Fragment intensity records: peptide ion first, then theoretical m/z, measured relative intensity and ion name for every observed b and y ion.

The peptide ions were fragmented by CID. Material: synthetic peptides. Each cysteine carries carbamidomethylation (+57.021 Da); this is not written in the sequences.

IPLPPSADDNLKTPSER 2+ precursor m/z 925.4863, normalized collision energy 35
304.162[1] = y2, 324.228[1] = b3, 391.194[1] = y3, 421.281[1] = b4,
472.762[1] = y8(2+), 488.246[6] = y4, 518.334[1] = b5, 587.789[1] = y10(2+),
589.294[5] = y5, 605.366[1] = b6, 623.307[1] = y11(2+), 631.343[1] = b12(2+),
666.823[2] = y12(2+), 676.403[1] = b7, 715.350[4] = y13(2+), 717.389[2] = y6,
763.876[100] = y14(2+), 791.430[3] = b8, 820.418[11] = y15(2+), 830.473[1] = y7,
838.430[1] = b16(2+), 868.944[5] = y16(2+), 906.457[5] = b9, 944.516[5] = y8,
1020.500[1] = b10, 1059.543[5] = y9, 1133.584[1] = b11, 1174.570[2] = y10,
1245.607[1] = y11, 1261.679[2] = b12, 1332.639[1] = y12, 1362.726[3] = b13,
1429.692[5] = y13, 1459.779[1] = b14, 1526.745[5] = y14, 1546.811[1] = b15,
1639.829[2] = y15, 1675.854[1] = b16, 1736.881[1] = y16

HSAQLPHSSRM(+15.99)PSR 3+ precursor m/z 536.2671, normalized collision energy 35
175.119[3] = y1, 180.106[1] = y3(2+), 225.098[15] = b2, 253.623[1] = y4(2+),
262.151[1] = y2, 269.143[1] = b5(2+), 296.135[2] = b3, 359.204[3] = y3,
386.198[2] = b7(2+), 418.706[3] = y7(2+), 424.194[3] = b4, 473.230[2] = b9(2+),
487.235[4] = y8(2+), 506.239[3] = y4, 551.281[3] = b10(2+), 592.304[7] = y10(2+),
624.799[6] = b11(2+), 634.331[2] = b6, 656.333[18] = y11(2+), 662.340[3] = y5,
673.325[2] = b12(2+), 691.852[71] = y12(2+), 716.841[6] = b13(2+), 735.368[100] = y13(2+),
749.372[1] = y6, 771.390[1] = b7, 836.404[1] = y7, 858.422[1] = b8,
945.454[1] = b9

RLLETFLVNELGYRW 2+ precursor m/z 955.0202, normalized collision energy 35
270.192[1] = b2, 361.198[4] = y2, 383.277[8] = b3, 437.263[1] = b7(2+),
469.230[1] = y7(2+), 486.797[1] = b8(2+), 512.319[39] = b4, 524.262[5] = y3,
575.306[1] = y9(2+), 581.283[11] = y4, 608.340[9] = b10(2+), 613.367[8] = b5,
664.882[2] = b11(2+), 694.367[82] = y5, 699.364[4] = y11(2+), 760.435[17] = b6,
774.925[2] = b13(2+), 820.428[4] = y13(2+), 823.410[13] = y6, 873.519[35] = b7,
876.970[2] = y14(2+), 937.453[42] = y7, 972.588[34] = b8, 1036.521[20] = y8,
1086.631[26] = b9, 1149.605[19] = y9, 1215.673[100] = b10, 1296.674[18] = y10,
1328.757[28] = b11, 1385.779[24] = b12, 1397.721[59] = y11, 1526.764[8] = y12,
1548.842[16] = b13, 1639.848[14] = y13, 1752.932[14] = y14

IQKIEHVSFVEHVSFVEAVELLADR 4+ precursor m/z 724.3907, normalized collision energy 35
237.637[1] = y4(2+), 242.150[1] = b2, 242.168[1] = b4(2+), 250.482[1] = b6(3+),
290.146[9] = y2, 294.179[1] = y5(2+), 312.515[1] = b8(3+), 358.701[1] = y6(2+),
361.183[37] = y3, 361.538[37] = b9(3+), 370.245[1] = b3, 375.219[1] = b6(2+),
408.235[2] = y7(2+), 424.753[1] = b7(2+), 437.575[1] = b11(3+), 443.753[1] = y8(2+),
468.269[1] = b8(2+), 474.267[44] = y4, 483.261[1] = b12(3+), 483.329[1] = b4,
508.275[1] = y9(2+), 516.284[1] = b13(3+), 528.951[1] = y14(3+), 541.803[1] = b9(2+),
545.295[2] = b14(3+), 557.809[1] = y10(2+), 587.351[32] = y5, 591.338[1] = b10(2+),
594.318[3] = b15(3+), 612.372[1] = b5, 627.340[8] = b16(3+), 631.343[1] = y11(2+),
683.021[1] = y18(3+), 716.044[1] = y19(3+), 716.394[17] = y6, 727.056[6] = b19(3+),
749.430[1] = b6, 761.730[2] = y20(3+), 773.922[3] = b13(2+), 792.923[2] = y14(2+),
804.745[1] = y21(3+), 815.462[9] = y7, 817.438[4] = b14(2+), 842.439[1] = y22(3+),
845.460[100] = b22(3+), 848.499[1] = b7, 857.444[1] = y15(2+), 869.139[43] = b23(3+),
885.138[4] = y23(3+), 886.499[5] = y8, 890.973[10] = b15(2+), 906.978[1] = y16(2+),
927.824[1] = y24(3+), 935.531[1] = b8, 940.507[15] = b16(2+), 980.512[1] = y17(2+),
1005.028[26] = b17(2+), 1015.542[3] = y9, 1024.028[1] = y18(2+), 1040.547[67] = b18(2+),
1073.563[1] = y19(2+), 1082.599[1] = b9, 1090.081[20] = b19(2+), 1114.610[1] = y10,
1154.602[39] = b20(2+), 1181.668[1] = b10, 1206.613[1] = y21(2+), 1211.144[11] = b21(2+),
1261.679[1] = y11, 1310.710[1] = b11, 1348.711[1] = y12

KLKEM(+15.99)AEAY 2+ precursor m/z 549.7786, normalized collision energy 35
182.081[24] = y1, 242.186[7] = b2, 253.118[26] = y2, 323.683[3] = b5(2+),
359.202[12] = b6(2+), 370.281[8] = b3, 382.161[7] = y3, 423.723[21] = b7(2+),
429.189[2] = y7(2+), 453.198[4] = y4, 459.242[100] = b8(2+), 485.731[12] = y8(2+),
499.324[9] = b4, 600.233[8] = y5, 646.359[9] = b5, 717.396[15] = b6,
729.276[3] = y6, 846.439[40] = b7, 857.371[13] = y7, 917.476[24] = b8,
970.455[17] = y8

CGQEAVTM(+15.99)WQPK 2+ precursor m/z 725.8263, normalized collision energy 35
218.059[1] = b2, 244.166[29] = y2, 346.118[18] = b3, 372.224[11] = y3,
403.697[1] = y6(2+), 453.231[1] = y7(2+), 475.161[17] = b4, 546.198[24] = b5,
553.271[2] = y9(2+), 558.303[24] = y4, 617.300[19] = y10(2+), 645.266[37] = b6,
705.339[25] = y5, 746.314[7] = b7, 806.387[100] = y6, 893.349[11] = b8,
905.455[55] = y7, 976.492[46] = y8, 1079.428[18] = b9, 1105.535[31] = y9,
1207.487[67] = b10, 1233.593[4] = y10, 1290.615[1] = y11, 1304.540[3] = b11

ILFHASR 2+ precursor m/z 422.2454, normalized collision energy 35
175.119[3] = y1, 227.175[23] = b2, 235.627[9] = y4(2+), 256.155[1] = b4(2+),
262.151[5] = y2, 291.674[5] = b5(2+), 309.161[92] = y5(2+), 333.188[20] = y3,
335.190[1] = b6(2+), 365.703[31] = y6(2+), 374.244[5] = b3, 470.247[32] = y4,
511.303[6] = b4, 582.340[4] = b5, 617.315[100] = y5, 669.372[2] = b6,
730.399[7] = y6

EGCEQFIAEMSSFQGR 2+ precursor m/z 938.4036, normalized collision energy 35
347.102[1] = b3, 360.199[5] = y3, 471.211[1] = y8(2+), 476.145[2] = b4,
507.267[10] = y4, 563.271[1] = y10(2+), 594.299[23] = y5, 604.203[4] = b5,
636.806[1] = y11(2+), 681.331[43] = y6, 700.835[2] = y12(2+), 751.272[7] = b6,
765.356[1] = y13(2+), 812.372[48] = y7, 845.372[3] = y14(2+), 864.356[22] = b7,
873.882[1] = y15(2+), 941.415[7] = y8, 1012.452[100] = y9, 1064.435[14] = b9,
1125.536[42] = y10, 1195.476[17] = b10, 1272.604[30] = y11, 1282.508[11] = b11,
1369.540[2] = b12, 1400.663[9] = y12, 1516.608[3] = b13, 1529.705[3] = y13,
1644.667[6] = b14, 1689.736[1] = y14, 1701.688[2] = b15, 1746.757[1] = y15